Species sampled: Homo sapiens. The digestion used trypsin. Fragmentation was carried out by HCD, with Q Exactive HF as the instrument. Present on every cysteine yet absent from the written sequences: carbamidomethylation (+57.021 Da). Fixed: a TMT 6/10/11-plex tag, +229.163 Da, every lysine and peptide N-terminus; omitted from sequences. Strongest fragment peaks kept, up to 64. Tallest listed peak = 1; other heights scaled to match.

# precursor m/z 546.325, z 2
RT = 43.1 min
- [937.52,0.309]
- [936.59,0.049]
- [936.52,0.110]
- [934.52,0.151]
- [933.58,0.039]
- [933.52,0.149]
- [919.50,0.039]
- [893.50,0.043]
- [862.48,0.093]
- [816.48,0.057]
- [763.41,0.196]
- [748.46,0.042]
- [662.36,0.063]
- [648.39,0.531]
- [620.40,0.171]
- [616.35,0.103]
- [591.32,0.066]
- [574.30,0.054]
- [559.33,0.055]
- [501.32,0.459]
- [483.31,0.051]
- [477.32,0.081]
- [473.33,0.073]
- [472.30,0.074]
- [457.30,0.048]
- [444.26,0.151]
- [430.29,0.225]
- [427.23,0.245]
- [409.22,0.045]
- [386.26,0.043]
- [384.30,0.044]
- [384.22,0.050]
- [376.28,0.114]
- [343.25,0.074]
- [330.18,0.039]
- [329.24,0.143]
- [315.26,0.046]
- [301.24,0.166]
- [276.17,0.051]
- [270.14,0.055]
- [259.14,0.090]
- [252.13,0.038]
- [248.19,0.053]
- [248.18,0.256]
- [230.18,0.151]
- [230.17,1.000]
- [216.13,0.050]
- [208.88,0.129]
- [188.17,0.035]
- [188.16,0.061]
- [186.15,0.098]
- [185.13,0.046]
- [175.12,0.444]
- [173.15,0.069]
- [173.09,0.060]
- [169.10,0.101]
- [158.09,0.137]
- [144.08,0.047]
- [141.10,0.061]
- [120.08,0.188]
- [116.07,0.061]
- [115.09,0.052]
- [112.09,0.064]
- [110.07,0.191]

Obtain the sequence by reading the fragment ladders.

For precursor m/z 546.325 and charge 2+: neutral mass 1090.635 Da.

y ladder, read from the C-terminal end, beginning with water plus a proton (19.018):
y1 175.12: +156.10 = R
y2 276.17: +101.05 = T
y4 444.26: +168.09 = possibly A + P
y5 591.32: +147.06 = F
y6 662.36: +71.04 = A
y7 763.41: +101.05 = T
Remaining mass between the last y ion and MH+: 328.23 = V with the terminal +229.16

b series, read from the N-terminus, beginning at a proton (1.007):
b1 329.24: +328.23 = V with the terminal +229.16
b2 430.29: +101.05 = T
b3 501.32: +71.03 = A
b4 648.39: +147.07 = F
b6 816.48: +168.09 = possibly A + P
What is left from the last b ion to MH+ less water: 257.15 = possibly R + T

The steps fix VTAF<gap 168.09>TR, where a mass stands for residues that they leave open.

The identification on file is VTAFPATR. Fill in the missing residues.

Gap 168.09 -> PA (168.090)
Its calculated mass is 1090.634 Da, and the precursor gives 1090.635.

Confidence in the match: firm
Annotation: 175.12 = y1 +R; 276.17 = y2 +T; 444.26 = y4 +PA; 591.32 = y5 +F; 662.36 = y6 +A; 763.41 = y7 +T; 329.24 = b1 +V; 430.29 = b2 +T; 501.32 = b3 +A; 648.39 = b4 +F; 816.48 = b6 +PA; 158.09 = y1-NH3; 259.14 = y2-NH3; 330.18 = y3-NH3; 427.23 = y4-NH3; 574.30 = y5-NH3; 483.31 = b3-H2O; 301.24 = a1; 473.33 = a3; 620.40 = a4; 141.10 = int PA-CO; 169.10 = int PA; 173.09 = int TA; 252.13 = int PAT-H2O; 270.14 = int PAT; 112.09 = R-NH3 immonium; 120.08 = F immonium; 230.17 = whole tag